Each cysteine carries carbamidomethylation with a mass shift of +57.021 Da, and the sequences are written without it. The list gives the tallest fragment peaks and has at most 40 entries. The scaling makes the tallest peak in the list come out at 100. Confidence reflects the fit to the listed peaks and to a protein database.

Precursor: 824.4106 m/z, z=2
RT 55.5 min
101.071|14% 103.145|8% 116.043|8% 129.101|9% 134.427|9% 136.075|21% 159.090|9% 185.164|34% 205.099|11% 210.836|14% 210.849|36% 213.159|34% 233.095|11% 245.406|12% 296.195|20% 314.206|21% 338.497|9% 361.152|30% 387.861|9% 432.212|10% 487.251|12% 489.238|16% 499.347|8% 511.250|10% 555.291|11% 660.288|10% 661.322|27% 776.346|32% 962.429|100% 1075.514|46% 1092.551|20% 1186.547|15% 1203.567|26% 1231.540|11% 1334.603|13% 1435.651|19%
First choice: LVTMQIWDTAGQER
Probability: 99%
Lower-ranked matches: n/a
Formula: C71H114N20O23S; Theoretical neutral mass: 1646.8086 Da; Matched intensity: 71%; Bonds covered: 9 of 13; Neutral mass: 1646.807 Da; Order not fixed by the main ion series: L1-V2, T9-A10, Q12-R14
Peak annotations: y8 (962.429), y9 (1075.514), a2 (185.164), b2 (213.159), y7 (776.346), int(TMQ) (361.152), y6 (661.322), y10 (1203.567), b3 (314.206), b3-H2O (296.195), y12 (1435.651), y4 (489.238), y10-NH3 (1186.547), imm Q (101.071), y11 (1334.603), b5-H2O (555.291), int(TM-CO) (205.099), int(TM) (233.095), y3 (432.212), imm W (159.090)

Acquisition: Species sampled: Actinia fragacea. Digest: trypsin. Measurements were performed with Q Exactive HF as the instrument.